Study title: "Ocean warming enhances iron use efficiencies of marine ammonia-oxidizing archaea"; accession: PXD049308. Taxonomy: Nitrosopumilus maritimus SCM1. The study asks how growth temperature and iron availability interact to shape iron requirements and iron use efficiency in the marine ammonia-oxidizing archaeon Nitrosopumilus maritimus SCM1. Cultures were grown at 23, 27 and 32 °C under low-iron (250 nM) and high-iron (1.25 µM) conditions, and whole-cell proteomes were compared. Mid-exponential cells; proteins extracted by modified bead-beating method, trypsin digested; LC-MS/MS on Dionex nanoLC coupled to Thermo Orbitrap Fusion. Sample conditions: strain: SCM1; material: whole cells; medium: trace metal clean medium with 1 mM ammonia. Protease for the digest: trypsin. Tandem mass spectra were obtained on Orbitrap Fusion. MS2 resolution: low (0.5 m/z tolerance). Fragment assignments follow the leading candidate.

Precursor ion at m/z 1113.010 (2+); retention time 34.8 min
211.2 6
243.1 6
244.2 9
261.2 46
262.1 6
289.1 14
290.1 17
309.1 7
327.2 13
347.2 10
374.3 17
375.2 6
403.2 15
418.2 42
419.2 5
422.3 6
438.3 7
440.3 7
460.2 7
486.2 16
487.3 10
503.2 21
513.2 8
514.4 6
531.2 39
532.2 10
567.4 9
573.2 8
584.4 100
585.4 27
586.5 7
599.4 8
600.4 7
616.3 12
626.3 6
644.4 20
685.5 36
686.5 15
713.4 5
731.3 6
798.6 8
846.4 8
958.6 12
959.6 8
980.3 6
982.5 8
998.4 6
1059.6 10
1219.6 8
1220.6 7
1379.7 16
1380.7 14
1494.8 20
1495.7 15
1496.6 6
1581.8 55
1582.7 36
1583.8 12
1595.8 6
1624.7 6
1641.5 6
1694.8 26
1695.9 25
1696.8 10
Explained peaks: [(374.3, "y3 +INK"), (584.4, "y5 +PL"), (685.5, "y6 +T"), (798.6, "y7 +L"), (958.6, "y8 +C[Carbamidomethyl]"), (1059.6, "y9 +T"), (1219.6, "y10 +C[Carbamidomethyl]"), (1379.7, "y11 +C[Carbamidomethyl]"), (1494.8, "y12 +D"), (1581.8, "y13 +S"), (1694.8, "y14 +L"), (289.1, "b3 +AGC[Carbamidomethyl]"), (418.2, "b4 +E"), (531.2, "b5 +I"), (644.4, "b6 +L"), (731.3, "b7 +S"), (846.4, "b8 +D"), (1641.5, "b14"), (243.1, "y2-H2O"), (244.2, "y2-NH3"), (567.4, "y5-NH3"), (513.2, "b5-H2O"), (626.3, "b6-H2O"), (713.4, "b7-H2O"), (1624.7, "b14-NH3"), (503.2, "a5"), (616.3, "a6"), (261.2, "y2 or a3"), (419.2, "b4 isotope"), (532.2, "b5 isotope"), (585.4, "y5 isotope"), (686.5, "y6 isotope"), (959.6, "y8 isotope"), (1220.6, "y10 isotope"), (1380.7, "y11 isotope"), (1495.7, "y12 isotope"), (1582.7, "y13 isotope"), (1695.9, "y14 isotope")]
Best hit: AGC[Carbamidomethyl]EILSDC[Carbamidomethyl]C[Carbamidomethyl]TC[Carbamidomethyl]LTPLINK [99%]
Chemical formula: C90H153N25O32S4
Calculated monoisotopic mass: 2223.9996 Da
Share of listed intensity explained: 76%
Source protein: Phosphomevalonate dehydratase large subunit (Nmar_0053, A9A544)
Organism: Nitrosopumilus maritimus
Observed mass: 2224.005 Da
Stretches of unproven order: A1-C3, P15-L16, I17-K19